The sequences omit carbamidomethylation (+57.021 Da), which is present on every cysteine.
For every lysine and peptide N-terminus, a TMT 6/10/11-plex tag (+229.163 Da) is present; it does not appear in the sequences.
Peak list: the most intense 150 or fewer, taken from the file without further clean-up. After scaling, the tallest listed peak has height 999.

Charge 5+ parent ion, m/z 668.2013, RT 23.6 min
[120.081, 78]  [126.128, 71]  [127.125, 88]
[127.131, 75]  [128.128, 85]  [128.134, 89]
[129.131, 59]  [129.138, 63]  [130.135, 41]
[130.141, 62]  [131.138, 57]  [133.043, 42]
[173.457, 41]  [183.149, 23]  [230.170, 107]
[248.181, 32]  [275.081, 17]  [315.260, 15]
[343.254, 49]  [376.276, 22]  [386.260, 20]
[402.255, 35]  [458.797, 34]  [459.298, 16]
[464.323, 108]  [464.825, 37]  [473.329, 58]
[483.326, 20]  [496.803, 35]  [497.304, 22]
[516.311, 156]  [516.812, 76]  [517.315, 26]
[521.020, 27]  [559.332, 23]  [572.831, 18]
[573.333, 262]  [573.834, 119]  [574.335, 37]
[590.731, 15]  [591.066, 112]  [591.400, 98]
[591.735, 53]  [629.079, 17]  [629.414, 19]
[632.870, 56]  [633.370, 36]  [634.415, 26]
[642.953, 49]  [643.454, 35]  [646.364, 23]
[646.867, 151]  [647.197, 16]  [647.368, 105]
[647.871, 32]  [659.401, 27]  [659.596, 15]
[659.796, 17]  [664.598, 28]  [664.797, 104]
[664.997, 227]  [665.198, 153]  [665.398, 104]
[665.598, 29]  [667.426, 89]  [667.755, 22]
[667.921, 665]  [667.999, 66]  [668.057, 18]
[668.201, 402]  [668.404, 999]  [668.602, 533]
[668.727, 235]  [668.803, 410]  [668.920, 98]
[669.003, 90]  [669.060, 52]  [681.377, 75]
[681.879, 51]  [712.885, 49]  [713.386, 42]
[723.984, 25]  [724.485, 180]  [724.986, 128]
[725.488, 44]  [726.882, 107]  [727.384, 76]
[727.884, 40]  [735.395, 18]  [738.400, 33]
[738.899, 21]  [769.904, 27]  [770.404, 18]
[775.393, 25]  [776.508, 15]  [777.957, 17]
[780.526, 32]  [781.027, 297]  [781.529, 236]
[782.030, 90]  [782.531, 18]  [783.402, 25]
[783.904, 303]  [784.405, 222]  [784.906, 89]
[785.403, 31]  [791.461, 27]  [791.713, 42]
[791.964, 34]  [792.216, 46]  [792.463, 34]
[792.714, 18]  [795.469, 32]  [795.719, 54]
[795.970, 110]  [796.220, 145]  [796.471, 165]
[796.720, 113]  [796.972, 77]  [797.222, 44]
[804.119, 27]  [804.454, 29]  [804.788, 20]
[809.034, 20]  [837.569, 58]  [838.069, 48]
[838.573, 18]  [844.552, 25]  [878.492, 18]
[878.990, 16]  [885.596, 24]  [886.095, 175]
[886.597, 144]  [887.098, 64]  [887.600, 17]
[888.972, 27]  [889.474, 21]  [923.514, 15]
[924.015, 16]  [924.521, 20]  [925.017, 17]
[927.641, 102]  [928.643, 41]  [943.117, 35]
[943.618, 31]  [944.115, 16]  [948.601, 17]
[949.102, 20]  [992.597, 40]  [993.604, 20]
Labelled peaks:
ion	m/z
y1 +K	376.276
y2 +P	473.329
y4 +PK	927.641
y4^2+	464.323
y5^2+ +K	642.953
y6^2+ +Y	724.485
y6^3+	483.326
y7^2+ +I	781.027
y7^3+	521.020
y8^2+ +I	837.569
y9^2+ +P	886.095
y9^3+	591.066
y10^2+ +N	943.117
y10^3+	629.079
b3^2+ +SKE	402.255
b4^2+ +L	458.797
b5^2+ +D	516.311
b6^2+ +N	573.333
b7^2+ +F	646.867
b8^2+ +C	726.882
b9^2+ +N	783.904
b11^2+ +PI	888.972
b14^3+ +IYK	804.119
b9-NH3^2+	775.393
p-H2O^5+	664.598
p-NH3^5+	664.797
p^5+	668.201
int(CN)	275.081
int(IYK)	634.415
int(PIIYK)	844.552
F immonium	120.081
C(cam) immonium	133.043
cleaved tag	230.170
reporter ion	126.128
reporter ion	127.125
reporter ion	127.131
reporter ion	128.128
reporter ion	128.134
reporter ion	129.131
reporter ion	129.138
reporter ion	130.135
reporter ion	130.141
reporter ion	131.138
b4^2+ isotope	459.298
y4^2+ isotope	464.825
b5^2+ isotope	516.812
b5^2+ 2nd isotope	517.315
b6^2+ isotope	573.834
b6^2+ 2nd isotope	574.335
y9^3+ isotope	591.400
y9^3+ 2nd isotope	591.735
y10^3+ isotope	629.414
y5^2+ isotope	643.454
b7^2+ isotope	647.368
b7^2+ 2nd isotope	647.871
p-NH3^5+ isotope	664.997
p-NH3^5+ 2nd isotope	665.198
p-NH3^5+ 3rd isotope	665.398
p^5+ isotope	668.404
p^5+ 2nd isotope	668.602
p^5+ 3rd isotope	668.803
y6^2+ isotope	724.986
y6^2+ 2nd isotope	725.488
b8^2+ isotope	727.384
b8^2+ 2nd isotope	727.884
y7^2+ isotope	781.529
y7^2+ 2nd isotope	782.030
y7^2+ 3rd isotope	782.531
b9^2+ isotope	784.405
b9^2+ 2nd isotope	784.906
b9^2+ 3rd isotope	785.403
b14^3+ isotope	804.454
b14^3+ 2nd isotope	804.788
y8^2+ isotope	838.069
y8^2+ 2nd isotope	838.573
y9^2+ isotope	886.597
y9^2+ 2nd isotope	887.098
y9^2+ 3rd isotope	887.600
b11^2+ isotope	889.474
y4 isotope	928.643
y10^2+ isotope	943.618
y10^2+ 2nd isotope	944.115
Best match: SKELDNFCNPIIYKPKPK, probability 99%
Theoretical neutral mass: 3335.9654 Da; Precursor mass error: +1.4 ppm; Intensity explained: 71%; Cleavages seen: 14 of 17; From protein: Heat shock 70 kDa protein 4L (HSPA4L, O95757); Protein positions: 775-792; Organism: Homo sapiens; Neutral mass: 3335.970 Da; Residues the ladder does not order: S1-E3, P15-K16

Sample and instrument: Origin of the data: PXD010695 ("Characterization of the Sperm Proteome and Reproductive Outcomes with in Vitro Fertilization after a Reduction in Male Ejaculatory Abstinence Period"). The sample is from Homo sapiens. The enzyme used for digestion was trypsin. MS instrument: Orbitrap Fusion | fragmentation: HCD.